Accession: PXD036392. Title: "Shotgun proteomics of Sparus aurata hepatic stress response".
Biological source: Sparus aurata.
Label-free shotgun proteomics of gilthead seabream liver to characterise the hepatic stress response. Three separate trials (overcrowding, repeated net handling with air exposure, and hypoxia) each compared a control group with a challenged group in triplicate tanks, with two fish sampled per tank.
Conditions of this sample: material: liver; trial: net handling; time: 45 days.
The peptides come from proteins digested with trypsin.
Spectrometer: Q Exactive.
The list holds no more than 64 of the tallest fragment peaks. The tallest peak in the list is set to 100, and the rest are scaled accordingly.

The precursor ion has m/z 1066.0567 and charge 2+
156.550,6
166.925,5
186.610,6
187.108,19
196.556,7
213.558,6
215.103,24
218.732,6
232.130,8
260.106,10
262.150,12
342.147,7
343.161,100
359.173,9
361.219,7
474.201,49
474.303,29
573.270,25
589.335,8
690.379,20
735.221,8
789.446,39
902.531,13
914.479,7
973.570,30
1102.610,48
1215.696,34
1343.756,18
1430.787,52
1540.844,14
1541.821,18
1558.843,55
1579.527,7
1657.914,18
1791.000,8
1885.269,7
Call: DVQMVQSQIEAIVTDLVSR - 0.99
PTMs: none
Chemical formula: C90H155N25O32S
Monoisotopic mass: 2130.0991 Da
Mass error: -0.1 ppm
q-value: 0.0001
Species: Sparus aurata
Residues whose order the peaks leave open: D1-V2, S18-R19
Explained peaks: b3+ = 343.161 | y14+ = 1558.843 | y13+ = 1430.787 | b4+ = 474.201 | y10+ = 1102.610 | y7+ = 789.446 | y11+ = 1215.696 | y9+ = 973.570 | y4+ = 474.303 | b5+ = 573.270 | b2+ = 215.103 | y6+ = 690.379 | a2+ = 187.108 | y15+ = 1657.914 | y14-NH3+ = 1541.821 | y12+ = 1343.756 | y14-H2O+ = 1540.844 | y8+ = 902.531 | y2+ = 262.150 | int QM = 260.106 | int VQM = 359.173 | y5+ = 589.335 | y3+ = 361.219